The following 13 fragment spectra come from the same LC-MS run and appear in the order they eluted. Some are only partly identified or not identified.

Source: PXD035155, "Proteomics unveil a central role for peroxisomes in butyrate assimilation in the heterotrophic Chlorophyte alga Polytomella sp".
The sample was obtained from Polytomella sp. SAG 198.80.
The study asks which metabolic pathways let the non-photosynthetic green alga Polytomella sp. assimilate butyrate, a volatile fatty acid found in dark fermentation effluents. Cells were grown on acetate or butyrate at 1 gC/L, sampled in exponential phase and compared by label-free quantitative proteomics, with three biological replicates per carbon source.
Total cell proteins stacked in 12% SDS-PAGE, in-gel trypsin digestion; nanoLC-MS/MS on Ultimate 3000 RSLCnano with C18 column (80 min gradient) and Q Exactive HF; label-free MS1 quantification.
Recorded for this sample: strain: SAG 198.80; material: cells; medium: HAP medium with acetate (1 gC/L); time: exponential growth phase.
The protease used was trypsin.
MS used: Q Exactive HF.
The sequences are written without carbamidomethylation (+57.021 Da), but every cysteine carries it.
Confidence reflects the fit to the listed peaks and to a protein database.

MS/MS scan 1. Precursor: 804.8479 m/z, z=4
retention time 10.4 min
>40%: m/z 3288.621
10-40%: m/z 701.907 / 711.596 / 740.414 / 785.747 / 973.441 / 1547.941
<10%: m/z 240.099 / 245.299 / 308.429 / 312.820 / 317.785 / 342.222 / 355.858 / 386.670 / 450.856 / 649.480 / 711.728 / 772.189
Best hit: unidentified
Neutral mass: 3215.362 Da

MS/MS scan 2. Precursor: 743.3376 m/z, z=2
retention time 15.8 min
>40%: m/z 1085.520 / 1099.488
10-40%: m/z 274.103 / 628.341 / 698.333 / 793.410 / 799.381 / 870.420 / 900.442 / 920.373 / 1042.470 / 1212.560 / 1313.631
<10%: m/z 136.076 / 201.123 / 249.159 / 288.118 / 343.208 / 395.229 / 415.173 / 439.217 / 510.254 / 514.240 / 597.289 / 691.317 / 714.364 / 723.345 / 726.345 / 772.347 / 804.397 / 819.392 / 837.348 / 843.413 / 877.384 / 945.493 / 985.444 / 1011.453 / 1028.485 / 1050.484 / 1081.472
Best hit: no peptide assigned
Neutral mass: 1484.661 Da

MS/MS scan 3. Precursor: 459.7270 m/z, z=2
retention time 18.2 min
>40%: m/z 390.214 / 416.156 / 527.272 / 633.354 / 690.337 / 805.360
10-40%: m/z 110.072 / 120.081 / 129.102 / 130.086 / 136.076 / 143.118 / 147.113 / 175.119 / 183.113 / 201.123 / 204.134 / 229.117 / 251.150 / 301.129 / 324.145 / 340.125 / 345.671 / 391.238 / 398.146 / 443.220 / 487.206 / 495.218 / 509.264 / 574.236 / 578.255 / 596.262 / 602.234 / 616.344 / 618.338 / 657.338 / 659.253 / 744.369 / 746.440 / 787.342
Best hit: VEEEDIGK
P(correct): 75%
Other candidates: none of these [25%]
Neutral mass: 917.439 Da
Marked peaks:
mz,ion
690.337,y6
487.206,b4
129.102,y1-H2O
602.234,b5
147.113,y1
201.123,a2
204.134,y2
574.236,a5
345.671,y6++
130.086,y1-NH3
229.117,b2

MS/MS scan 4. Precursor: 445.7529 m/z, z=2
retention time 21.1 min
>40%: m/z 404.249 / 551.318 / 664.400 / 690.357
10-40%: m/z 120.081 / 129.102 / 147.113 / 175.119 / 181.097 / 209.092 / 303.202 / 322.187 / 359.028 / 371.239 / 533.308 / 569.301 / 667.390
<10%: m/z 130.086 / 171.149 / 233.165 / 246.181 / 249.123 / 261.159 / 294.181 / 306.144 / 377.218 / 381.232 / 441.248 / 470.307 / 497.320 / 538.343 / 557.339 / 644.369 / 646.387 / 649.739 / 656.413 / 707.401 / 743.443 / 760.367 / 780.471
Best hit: EPLFTGVK
P(correct): 99%
Modified residues: none
Neutral mass: 889.491 Da
Marked peaks:
mz,ion
551.318,y5
664.400,y6
404.249,y4
303.202,y3
209.092,b2-H2O
533.308,y5-H2O
120.081,F immonium
147.113,y1
129.102,y1-H2O
743.443,y7-H2O
233.165,internal-LF-CO
646.387,y6-H2O
130.086,y1-NH3
306.144,internal-FTG
246.181,y2
249.123,internal-FT
261.159,internal-LF
381.232,y7++

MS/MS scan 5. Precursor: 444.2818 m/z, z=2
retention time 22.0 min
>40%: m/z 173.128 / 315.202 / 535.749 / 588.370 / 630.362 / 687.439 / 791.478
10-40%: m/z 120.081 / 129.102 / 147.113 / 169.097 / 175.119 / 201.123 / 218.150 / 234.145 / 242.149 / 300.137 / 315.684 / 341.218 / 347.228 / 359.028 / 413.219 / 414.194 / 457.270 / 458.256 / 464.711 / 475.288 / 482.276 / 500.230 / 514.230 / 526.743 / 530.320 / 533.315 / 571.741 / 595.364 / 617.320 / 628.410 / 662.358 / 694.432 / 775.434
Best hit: SIVLQISK
P(correct): 98%
Modified residues: none
Neutral mass: 886.549 Da
Marked peaks:
mz,ion
687.439,y6
173.128,a2
588.370,y5
341.218,internal-VLQ
458.256,y4-NH3
475.288,y4
129.102,y1-H2O
147.113,y1
201.123,b2
347.228,y3
234.145,y2

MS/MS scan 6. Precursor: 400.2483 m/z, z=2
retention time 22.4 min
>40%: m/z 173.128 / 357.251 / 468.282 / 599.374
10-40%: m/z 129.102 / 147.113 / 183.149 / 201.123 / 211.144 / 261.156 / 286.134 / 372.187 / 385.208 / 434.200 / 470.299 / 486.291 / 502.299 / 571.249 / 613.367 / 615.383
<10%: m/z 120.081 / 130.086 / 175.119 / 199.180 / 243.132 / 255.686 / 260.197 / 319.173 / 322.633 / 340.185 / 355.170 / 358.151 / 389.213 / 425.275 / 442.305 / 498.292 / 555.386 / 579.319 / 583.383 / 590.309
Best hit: SLLEPIK
P(correct): 90%
Modified residues: none
Neutral mass: 798.482 Da
Marked peaks:
mz,ion
357.251,y3
599.374,y5
173.128,a2
468.282,y4-H2O
183.149,internal-PI-CO
201.123,b2
147.113,y1
486.291,y4
129.102,y1-H2O
211.144,internal-PI
243.132,internal-LE
340.185,internal-LEP
260.197,y2
130.086,y1-NH3

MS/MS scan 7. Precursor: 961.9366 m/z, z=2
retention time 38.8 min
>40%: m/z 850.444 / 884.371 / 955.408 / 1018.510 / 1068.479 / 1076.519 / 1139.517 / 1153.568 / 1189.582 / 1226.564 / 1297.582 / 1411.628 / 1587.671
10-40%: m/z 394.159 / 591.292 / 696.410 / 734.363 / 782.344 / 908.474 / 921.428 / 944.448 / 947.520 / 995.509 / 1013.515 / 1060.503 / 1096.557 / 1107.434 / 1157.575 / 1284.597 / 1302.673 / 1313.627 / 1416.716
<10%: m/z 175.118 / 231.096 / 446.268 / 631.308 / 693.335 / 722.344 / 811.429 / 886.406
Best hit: unassigned
Neutral mass: 1921.859 Da

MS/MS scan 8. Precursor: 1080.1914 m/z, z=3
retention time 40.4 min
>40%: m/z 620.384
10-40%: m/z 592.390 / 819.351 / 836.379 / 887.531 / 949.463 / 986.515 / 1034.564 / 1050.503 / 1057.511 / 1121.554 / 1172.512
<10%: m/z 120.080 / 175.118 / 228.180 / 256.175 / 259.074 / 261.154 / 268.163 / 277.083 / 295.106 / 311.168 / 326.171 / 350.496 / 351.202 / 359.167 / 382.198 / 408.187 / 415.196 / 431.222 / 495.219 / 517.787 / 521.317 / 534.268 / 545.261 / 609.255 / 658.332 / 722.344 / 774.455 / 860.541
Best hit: no confident match
Neutral mass: 3237.552 Da

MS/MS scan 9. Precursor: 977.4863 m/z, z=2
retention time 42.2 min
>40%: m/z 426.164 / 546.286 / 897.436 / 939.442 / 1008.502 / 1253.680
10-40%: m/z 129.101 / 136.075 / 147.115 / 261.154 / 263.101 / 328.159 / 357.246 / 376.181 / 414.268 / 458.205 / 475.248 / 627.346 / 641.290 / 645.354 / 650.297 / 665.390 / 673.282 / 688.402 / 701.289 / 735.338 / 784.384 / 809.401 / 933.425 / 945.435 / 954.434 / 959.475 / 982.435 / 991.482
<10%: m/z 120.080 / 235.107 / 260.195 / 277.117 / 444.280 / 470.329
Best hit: CPVTNEPLSEEDLLPLK
P(correct): 85%
Other candidates: none of these [15%]
Modified residues: only the fixed ones
Neutral mass: 1952.958 Da
Marked peaks:
mz,ion
1253.680,y11
701.289,b6
357.246,y3
627.346,y11++
458.205,b4
129.101,y1-H2O
147.115,y1
470.329,y4
260.195,y2

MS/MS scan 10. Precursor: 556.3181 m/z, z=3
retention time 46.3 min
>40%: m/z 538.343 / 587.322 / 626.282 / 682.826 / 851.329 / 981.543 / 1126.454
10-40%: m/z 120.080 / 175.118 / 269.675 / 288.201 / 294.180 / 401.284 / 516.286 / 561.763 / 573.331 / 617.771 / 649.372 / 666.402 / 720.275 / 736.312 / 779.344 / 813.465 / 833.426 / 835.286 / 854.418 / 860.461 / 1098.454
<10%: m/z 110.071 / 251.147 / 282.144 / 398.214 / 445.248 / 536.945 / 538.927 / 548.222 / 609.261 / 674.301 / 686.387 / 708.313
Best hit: KPLDLLTAEVAAAAGAR
P(correct): 90%
Modified residues: none
Neutral mass: 1665.932 Da
Marked peaks:
mz,ion
587.322,y7
175.118,y1
516.286,y6
445.248,y5
686.387,y8

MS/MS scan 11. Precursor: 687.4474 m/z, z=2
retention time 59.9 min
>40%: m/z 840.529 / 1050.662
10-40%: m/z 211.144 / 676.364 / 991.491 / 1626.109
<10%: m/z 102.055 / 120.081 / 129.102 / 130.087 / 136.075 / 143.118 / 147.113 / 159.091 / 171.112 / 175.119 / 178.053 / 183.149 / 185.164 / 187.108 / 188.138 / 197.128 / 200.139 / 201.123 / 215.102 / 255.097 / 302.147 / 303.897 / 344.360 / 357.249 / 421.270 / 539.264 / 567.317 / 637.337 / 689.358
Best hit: LPLPLPSVVALVR
P(correct): 45%
Other candidates: none of these [55%]
Neutral mass: 1372.880 Da
Marked peaks:
mz,ion
1050.662,y10
840.529,y8
211.144,b2
183.149,a2
175.119,y1
171.112,internal-VA
187.108,internal-SV
143.118,internal-VA-CO

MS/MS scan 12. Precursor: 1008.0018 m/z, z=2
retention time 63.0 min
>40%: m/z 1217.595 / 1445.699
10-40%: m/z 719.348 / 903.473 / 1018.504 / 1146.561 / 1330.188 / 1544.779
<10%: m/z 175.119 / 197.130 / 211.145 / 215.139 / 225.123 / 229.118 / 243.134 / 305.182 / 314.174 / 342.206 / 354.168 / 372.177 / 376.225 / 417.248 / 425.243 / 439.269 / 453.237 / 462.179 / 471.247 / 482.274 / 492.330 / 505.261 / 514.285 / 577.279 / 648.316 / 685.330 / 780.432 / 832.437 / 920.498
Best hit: no confident match
Neutral mass: 2013.989 Da

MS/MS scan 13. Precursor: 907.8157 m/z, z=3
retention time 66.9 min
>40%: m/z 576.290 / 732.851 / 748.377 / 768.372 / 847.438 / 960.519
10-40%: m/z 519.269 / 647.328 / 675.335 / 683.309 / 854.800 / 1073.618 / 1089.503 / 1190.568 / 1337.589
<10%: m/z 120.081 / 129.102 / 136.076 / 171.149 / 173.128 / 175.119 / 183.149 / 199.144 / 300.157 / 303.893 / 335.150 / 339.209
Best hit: not identified
Neutral mass: 2720.425 Da